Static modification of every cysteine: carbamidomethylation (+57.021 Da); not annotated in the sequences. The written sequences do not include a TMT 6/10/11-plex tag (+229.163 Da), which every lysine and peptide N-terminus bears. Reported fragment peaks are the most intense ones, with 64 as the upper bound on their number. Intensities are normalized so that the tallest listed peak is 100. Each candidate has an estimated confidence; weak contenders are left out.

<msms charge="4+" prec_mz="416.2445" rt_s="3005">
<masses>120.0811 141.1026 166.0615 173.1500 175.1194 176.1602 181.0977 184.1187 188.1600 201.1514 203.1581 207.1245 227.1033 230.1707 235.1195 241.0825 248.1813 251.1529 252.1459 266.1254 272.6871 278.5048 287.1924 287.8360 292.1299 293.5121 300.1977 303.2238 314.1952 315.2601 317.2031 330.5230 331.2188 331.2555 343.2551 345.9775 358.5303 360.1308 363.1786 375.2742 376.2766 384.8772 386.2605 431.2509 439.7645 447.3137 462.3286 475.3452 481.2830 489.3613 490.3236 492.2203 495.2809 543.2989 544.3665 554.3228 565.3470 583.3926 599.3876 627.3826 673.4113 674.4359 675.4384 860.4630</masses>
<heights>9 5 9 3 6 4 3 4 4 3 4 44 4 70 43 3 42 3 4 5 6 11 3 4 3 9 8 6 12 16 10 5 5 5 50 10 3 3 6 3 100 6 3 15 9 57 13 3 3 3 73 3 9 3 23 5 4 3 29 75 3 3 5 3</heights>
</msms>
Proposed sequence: LFHPHQEPAK [high]
PTMs: only the fixed ones
Chemical formula: C72[13C]8H122N18[15N]2O18
Mass error: +2.0 ppm
Intensity explained: 75%
Backbone bonds with an ion: 8 of 9
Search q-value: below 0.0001
Taxon: Mus musculus
Precursor neutral mass: 1660.949 Da
Annotated peaks: 120.0811 is imm. F; 207.1245 is internal HP-CO; 227.1033 is internal EP; 230.1707 is intact tag; 235.1195 is internal HP; 266.1254 is internal HQ; 272.6871 is y3++; 287.8360 is b5+++; 314.1952 is b3++; 315.2601 is a1+; 330.5230 is b6+++; 343.2551 is b1+; 363.1786 is internal PHQ; 376.2766 is y1+; 431.2509 is b5++; 447.3137 is y2+; 462.3286 is a2+; 490.3236 is b2+; 492.2203 is internal PHQE; 495.2809 is b6++; 544.3665 is y3+; 599.3876 is a3+; 627.3826 is b3+; 673.4113 is y4+

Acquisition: The material is from Mus musculus. Sample details: material: spinal cord, Triton X-100 insoluble fraction; extract: 0.5% Triton X-100 insoluble fraction. The protein sample was treated with trypsin for digestion. Instrument used: Orbitrap Fusion Lumos.